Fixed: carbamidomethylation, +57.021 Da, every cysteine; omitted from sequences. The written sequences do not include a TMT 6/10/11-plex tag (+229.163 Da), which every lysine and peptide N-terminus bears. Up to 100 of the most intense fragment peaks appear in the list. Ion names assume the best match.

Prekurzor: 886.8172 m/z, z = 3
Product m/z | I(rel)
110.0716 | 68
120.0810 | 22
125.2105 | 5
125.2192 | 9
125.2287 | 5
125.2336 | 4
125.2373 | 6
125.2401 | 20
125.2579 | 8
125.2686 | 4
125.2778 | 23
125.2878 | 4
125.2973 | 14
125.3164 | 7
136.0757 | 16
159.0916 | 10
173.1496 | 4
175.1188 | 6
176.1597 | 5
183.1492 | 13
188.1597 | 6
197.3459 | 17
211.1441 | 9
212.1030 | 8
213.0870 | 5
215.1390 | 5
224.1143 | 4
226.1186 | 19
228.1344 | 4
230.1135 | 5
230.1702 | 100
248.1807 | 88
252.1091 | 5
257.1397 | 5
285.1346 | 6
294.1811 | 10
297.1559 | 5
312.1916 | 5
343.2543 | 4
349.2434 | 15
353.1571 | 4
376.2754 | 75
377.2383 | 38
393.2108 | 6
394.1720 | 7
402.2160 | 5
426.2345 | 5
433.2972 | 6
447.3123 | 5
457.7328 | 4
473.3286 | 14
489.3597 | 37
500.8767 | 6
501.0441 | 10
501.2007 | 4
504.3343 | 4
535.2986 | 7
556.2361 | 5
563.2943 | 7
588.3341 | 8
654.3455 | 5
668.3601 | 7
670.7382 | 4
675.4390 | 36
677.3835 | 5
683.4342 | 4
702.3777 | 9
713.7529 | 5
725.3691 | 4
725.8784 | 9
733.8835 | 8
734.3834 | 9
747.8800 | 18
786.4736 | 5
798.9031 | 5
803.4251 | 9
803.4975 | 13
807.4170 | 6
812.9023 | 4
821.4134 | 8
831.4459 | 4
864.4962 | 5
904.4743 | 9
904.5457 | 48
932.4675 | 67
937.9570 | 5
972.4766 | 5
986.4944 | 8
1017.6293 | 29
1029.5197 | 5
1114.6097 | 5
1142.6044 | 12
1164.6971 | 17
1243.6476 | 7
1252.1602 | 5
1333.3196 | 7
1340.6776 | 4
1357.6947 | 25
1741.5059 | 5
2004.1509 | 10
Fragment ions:
376.2754 y1
489.3597 y2
675.4390 y3
803.4975 y4
904.5457 y5
1017.6293 y6
1164.6971 y7
377.2383 b1
588.3341 b3
702.3777 b4
803.4251 b5
932.4675 b6
1029.5197 b7
1142.6044 b8
1243.6476 b9
1357.6947 b10
747.8800 b11++
821.4134 b12++
786.4736 y4-NH3
1340.6776 b10-NH3
812.9023 b12-NH3++
349.2434 a1
904.4743 a6
1114.6097 a8
183.1492 internal-PI-CO
211.1441 internal-PI
212.1030 internal-PN
215.1390 internal-IT
224.1143 internal-NH-CO
230.1135 internal-TQ
252.1091 internal-NH
257.1397 internal-HF-CO
285.1346 internal-HF
294.1811 internal-PIT-H2O
312.1916 internal-PIT
353.1571 internal-TNH
426.2345 internal-PITN
556.2361 internal-PNNTE
563.2943 internal-PITNH
110.0716 imm(H)
120.0810 imm(F)
159.0916 imm(W)
230.1702 whole tag
Interpretation: FPNNTEPITNHFITQWLK (99%)
Modifications: only the fixed ones
Calculated monoisotopic mass: 2657.4372 Da
Precursor error: -2.8 ppm
Cleavages seen: 16 of 17
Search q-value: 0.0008
Protein: Importin 7 (IPO7, A0A8C5CTP5)
Location: 806-823
Species: Gadus morhua

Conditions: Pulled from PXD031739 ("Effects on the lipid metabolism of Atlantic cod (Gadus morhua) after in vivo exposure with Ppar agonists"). Species of origin: Gadus morhua. Juvenile male Atlantic cod were injected with the Ppar agonists WY-14,643 or GW501516 at low and high dose, or with solvent control. Liver proteomics with TMT 10-plex labelling was used to study effects on lipid metabolism. Experimental condition: material: liver. The protein sample was treated with trypsin for digestion. Setup: Q Exactive, HCD.